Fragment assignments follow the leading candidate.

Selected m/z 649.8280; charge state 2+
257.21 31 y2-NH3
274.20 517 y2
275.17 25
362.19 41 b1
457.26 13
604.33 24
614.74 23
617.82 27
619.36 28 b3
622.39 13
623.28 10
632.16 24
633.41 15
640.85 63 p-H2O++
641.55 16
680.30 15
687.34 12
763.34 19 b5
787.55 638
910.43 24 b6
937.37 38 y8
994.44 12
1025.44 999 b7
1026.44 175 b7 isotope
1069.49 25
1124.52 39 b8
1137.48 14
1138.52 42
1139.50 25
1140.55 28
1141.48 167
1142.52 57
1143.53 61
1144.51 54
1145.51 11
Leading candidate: (+304.21)-GPC(+57.02)GSFDVR [confident, 99%]
Chemical formula: C49[13C]7H88N14[15N]2O17S
Theoretical neutral mass: 1297.6410 Da
Bond coverage: 6 of 8
From protein: ATP-dependent RNA helicase DHX30 (DHX30, Q7L2E3)
Species: Homo sapiens
Observed mass: 1297.641 Da
Order taken from the database: P2-C3, G4-S5

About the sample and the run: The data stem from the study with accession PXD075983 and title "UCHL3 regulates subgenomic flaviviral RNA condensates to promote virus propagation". The sample was sourced from Homo sapiens. The sample: strain: HEK293; material: streptavidin pulldown of cell lysate; extract: biotinylated proteins (BASU proximity labelling, streptavidin enrichment); mixed conditions: ZIKV sfRNA-BoxB or control RNA motif, Zika virus or mock infection. Cleavage enzyme: trypsin. Mass spectrometer: Q Exactive HF. Fragmentation method: CID. Fragment m/z values are accurate only to about 0.5.